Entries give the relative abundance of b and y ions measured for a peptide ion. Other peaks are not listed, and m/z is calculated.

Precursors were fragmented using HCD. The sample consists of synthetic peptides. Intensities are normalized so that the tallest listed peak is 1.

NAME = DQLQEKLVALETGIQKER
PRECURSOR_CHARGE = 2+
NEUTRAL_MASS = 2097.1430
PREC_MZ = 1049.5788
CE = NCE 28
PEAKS
1356.785   0.33 "y12";
1243.700   0.67 "y11";
1144.632   1.00 "y10";
1073.595   0.50 "y9";
992.065   0.67 "y17 2+";
960.511   0.50 "y8";
954.525   0.50 "b8";
928.036   0.33 "y16 2+";
871.494   0.17 "y15 2+";
855.457   0.50 "b7";
831.468   0.33 "y7";
742.943   0.17 "y13 2+";
614.278   0.33 "b5";
485.235   0.17 "b4";
357.177   0.33 "b3";
244.093   0.50 "b2";
175.119   0.17 "y1"
$$$$

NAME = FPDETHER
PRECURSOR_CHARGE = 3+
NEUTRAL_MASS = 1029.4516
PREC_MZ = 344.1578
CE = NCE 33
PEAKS
786.338   1.00 "y6";
671.311   0.52 "y5";
542.268   0.66 "y4";
442.199   0.12 "y7 2+";
441.220   0.45 "y3";
393.672   0.18 "y6 2+";
304.162   0.41 "y2";
271.638   0.20 "y4 2+";
221.114   0.14 "y3 2+";
175.119   0.47 "y1"
$$$$

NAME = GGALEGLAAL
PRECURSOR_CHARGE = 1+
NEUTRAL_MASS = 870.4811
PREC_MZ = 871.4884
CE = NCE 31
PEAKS
740.394   0.48 "b9";
669.357   0.88 "b8";
598.320   0.69 "b7";
485.235   1.00 "b6";
428.214   0.46 "b5";
299.171   0.64 "b4";
274.176   0.12 "y3";
203.139   0.28 "y2";
186.087   0.52 "b3"
$$$$